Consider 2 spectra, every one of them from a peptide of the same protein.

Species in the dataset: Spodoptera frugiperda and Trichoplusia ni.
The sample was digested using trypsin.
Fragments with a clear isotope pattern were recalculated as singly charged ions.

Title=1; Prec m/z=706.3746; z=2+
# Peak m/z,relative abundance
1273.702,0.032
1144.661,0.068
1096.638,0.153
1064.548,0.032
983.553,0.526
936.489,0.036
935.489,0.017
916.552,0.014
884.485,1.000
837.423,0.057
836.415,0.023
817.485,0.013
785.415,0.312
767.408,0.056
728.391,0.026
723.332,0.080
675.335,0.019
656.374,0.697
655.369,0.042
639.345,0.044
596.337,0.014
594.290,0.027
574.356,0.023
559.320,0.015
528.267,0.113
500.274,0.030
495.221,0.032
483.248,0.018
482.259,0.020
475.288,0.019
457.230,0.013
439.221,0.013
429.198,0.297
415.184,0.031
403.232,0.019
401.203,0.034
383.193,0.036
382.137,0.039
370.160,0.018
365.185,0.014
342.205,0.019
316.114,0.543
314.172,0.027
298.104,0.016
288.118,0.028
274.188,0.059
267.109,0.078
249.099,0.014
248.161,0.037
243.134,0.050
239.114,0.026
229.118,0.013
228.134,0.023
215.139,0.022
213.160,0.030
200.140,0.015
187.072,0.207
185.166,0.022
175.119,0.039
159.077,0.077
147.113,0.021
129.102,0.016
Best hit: DAELVVEPGVEVR
Probability: 99%
Identified fragments: [(159.077, "a(2)+"), (175.119, "y(1)+"), (185.166, "internal LV-CO"), (187.072, "b(2)+"), (213.160, "internal LV"), (215.139, "internal EL-CO"), (229.118, "internal VE"), (243.134, "internal EL"), (274.188, "y(2)+"), (288.118, "a(3)+"), (298.104, "b(3)-H2O+"), (314.172, "internal AEL"), (316.114, "b(3)+"), (342.205, "internal ELV"), (383.193, "internal VEPG"), (401.203, "a(4)+"), (403.232, "y(3)+"), (429.198, "b(4)+"), (482.259, "internal PGVEV"), (500.274, "a(5)+"), (528.267, "b(5)+"), (559.320, "y(5)+"), (639.345, "y(6)-NH3+"), (656.374, "y(6)+"), (767.408, "y(7)-H2O+"), (785.415, "y(7)+"), (884.485, "y(8)+"), (983.553, "y(9)+"), (1096.638, "y(10)+")]

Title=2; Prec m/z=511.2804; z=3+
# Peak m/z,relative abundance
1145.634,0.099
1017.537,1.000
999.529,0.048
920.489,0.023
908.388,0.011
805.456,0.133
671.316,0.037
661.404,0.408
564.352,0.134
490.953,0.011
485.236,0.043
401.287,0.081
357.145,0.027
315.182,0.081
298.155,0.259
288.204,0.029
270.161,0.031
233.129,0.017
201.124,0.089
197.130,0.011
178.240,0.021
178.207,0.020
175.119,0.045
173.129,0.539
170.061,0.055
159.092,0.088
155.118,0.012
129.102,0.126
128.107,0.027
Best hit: TVWKPDGSPYLLR
Probability: 99%
Identified fragments: [(159.092, "W immonium"), (173.129, "a(2)+"), (175.119, "y(1)+"), (201.124, "b(2)+"), (288.204, "y(2)+"), (315.182, "internal WK"), (401.287, "y(3)+"), (564.352, "y(4)+"), (661.404, "y(5)+"), (805.456, "y(7)+"), (920.489, "y(8)+"), (999.529, "y(9)-H2O+"), (1017.537, "y(9)+"), (1145.634, "y(10)+")]

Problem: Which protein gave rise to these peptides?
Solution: Protein bark beetle isoform X1 (LOC113497470, A0A7E5VX16, Trichoplusia ni).